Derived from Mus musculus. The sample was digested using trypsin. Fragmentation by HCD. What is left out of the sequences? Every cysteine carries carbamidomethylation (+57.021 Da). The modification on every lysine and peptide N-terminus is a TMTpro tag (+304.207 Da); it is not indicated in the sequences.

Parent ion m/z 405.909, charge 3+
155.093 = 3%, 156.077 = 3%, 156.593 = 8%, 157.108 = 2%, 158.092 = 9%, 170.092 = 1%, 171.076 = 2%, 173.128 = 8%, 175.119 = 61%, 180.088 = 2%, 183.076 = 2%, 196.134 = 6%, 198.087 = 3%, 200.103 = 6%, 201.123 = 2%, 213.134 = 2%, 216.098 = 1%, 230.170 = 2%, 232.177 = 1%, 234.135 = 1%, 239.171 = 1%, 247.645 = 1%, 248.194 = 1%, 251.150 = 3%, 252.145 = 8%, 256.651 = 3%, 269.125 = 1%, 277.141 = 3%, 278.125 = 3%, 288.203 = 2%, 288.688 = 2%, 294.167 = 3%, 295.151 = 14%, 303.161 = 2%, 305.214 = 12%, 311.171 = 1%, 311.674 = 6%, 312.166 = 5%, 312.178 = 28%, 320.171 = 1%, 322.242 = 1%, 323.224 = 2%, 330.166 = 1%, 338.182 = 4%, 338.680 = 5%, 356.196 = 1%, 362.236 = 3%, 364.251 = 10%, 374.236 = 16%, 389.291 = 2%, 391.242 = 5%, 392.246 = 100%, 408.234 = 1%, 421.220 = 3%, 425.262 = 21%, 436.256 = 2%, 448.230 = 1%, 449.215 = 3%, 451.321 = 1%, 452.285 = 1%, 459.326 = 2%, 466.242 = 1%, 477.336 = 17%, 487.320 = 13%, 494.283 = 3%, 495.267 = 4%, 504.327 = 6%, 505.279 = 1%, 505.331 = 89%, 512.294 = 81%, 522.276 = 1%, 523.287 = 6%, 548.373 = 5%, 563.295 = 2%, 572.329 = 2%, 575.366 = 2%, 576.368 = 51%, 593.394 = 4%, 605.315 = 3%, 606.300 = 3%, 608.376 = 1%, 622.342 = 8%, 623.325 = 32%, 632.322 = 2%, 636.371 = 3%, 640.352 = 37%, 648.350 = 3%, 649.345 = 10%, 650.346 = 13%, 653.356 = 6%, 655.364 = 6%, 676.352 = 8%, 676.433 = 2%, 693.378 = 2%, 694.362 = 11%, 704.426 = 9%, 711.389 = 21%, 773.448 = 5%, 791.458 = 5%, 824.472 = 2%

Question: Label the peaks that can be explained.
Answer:
b1: 392.246
b2: 505.331
y4: 512.294
y1: 175.119
b3: 576.368
y5: 640.352
y5-NH3: 623.325
y2: 312.178
y3: 425.262
y6: 711.389
a2: 477.336
y2-NH3: 295.151
b2-H2O: 487.320
intact tag: 305.214
y6-NH3: 694.362
a1: 364.251
b4: 704.426
y1-NH3: 158.092
y5-H2O: 622.342
SI-CO internal: 173.128
y2++: 156.593
y5-H2O++: 311.674
AQ internal: 200.103
a3: 548.373
y5-NH3++: 312.166
b5: 791.458
b5-H2O: 773.448
y4-NH3: 495.267
SIH internal: 338.182
y4++: 256.651
IH internal: 251.150
y4-H2O: 494.283
y2-H2O: 294.167
QS-H2O internal: 198.087
y7: 824.472
y1-H2O: 157.108
y3++: 213.134
y6-H2O: 693.378
a4: 676.433
SI internal: 201.123
SIH-H2O internal: 320.171
y3-NH3: 408.234
QSIH internal: 466.242
y4-H2O++: 247.645
y6++: 356.196
QS internal: 216.098

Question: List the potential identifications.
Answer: SIAQSIHR
Conf.: secure, 99%

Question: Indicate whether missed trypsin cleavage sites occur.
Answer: No missed cleavages.

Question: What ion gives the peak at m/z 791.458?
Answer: m/z 791.458 corresponds to b5, i.e. the first 5 residues (SIAQS), charge 1+.

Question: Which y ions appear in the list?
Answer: y1, y2, y3, y4, y5, y6 and y7.

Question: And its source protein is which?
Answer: Calcium-dependent secretion activator 1 (Cadps, Q80TJ1), residues 993 to 1000.